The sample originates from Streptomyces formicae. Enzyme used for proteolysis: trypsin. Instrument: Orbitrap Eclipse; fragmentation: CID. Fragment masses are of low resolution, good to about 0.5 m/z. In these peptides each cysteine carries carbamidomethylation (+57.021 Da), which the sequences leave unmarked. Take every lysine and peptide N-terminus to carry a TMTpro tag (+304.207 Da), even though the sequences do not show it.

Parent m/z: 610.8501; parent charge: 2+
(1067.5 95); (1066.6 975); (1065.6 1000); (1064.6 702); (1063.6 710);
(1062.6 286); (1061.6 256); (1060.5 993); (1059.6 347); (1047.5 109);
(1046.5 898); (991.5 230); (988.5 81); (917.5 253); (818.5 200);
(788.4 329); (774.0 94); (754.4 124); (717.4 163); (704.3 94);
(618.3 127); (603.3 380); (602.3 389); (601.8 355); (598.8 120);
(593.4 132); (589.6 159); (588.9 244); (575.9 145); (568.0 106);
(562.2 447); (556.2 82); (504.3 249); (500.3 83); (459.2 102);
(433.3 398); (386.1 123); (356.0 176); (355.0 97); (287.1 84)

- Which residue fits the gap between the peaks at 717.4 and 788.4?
  Gap of 71.0 observed, consistent with residue mass 71.0 for alanine (A).

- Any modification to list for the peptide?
  Nope.

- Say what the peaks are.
  m/z 287.1: y2-NH3
m/z 433.3: b1
m/z 500.3: y4-NH3
m/z 504.3: b2
m/z 601.8: p-H2O(2+)
m/z 618.3: y5
m/z 704.3: b4
m/z 717.4: y6
m/z 788.4: y7
m/z 818.5: b5
m/z 917.5: b6
m/z 1046.5: b7
m/z 1047.5: b7 isotope

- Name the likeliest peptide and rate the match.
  {"QAVTNVER": "confident"}

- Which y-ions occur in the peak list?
  y5, y6 and y7.

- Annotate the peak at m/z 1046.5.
  The ion b7 accounts for m/z 1046.5: the first 7 residues (QAVTNVE), charge 1+.

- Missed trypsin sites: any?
  It has none.